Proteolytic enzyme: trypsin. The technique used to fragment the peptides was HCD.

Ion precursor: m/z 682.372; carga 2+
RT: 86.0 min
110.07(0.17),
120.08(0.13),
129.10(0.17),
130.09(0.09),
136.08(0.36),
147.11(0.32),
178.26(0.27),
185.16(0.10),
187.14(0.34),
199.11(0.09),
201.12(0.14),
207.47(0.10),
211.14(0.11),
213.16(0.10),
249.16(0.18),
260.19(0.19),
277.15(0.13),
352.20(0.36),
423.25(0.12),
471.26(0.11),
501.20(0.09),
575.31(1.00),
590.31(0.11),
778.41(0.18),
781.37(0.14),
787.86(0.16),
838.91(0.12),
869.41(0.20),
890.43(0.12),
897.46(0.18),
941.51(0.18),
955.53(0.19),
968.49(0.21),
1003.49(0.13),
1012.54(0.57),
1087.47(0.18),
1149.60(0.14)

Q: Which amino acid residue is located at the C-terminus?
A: Lysine, i.e. K.

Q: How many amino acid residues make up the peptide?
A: 11 amino acid residues.

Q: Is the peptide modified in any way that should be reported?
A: No modifications to list.

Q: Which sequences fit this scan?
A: TLHGLQQYYIK 0.99

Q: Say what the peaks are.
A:
y1	147.11
y2	260.19
y3	423.25
y7	955.53
y8	1012.54
y9	1149.60
y9^2	575.31
b3	352.20
b7	778.41
y1-H2O	129.10
y1-NH3	130.09
a2	187.14
int(YI-CO)	249.16
int(YI)	277.15
imm H	110.07
imm Y	136.08

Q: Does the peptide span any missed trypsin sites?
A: Count: 0.

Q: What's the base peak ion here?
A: The ion y9^2 gives the peak at m/z 575.31; it corresponds to the last 9 residues (HGLQQYYIK), charge 2+.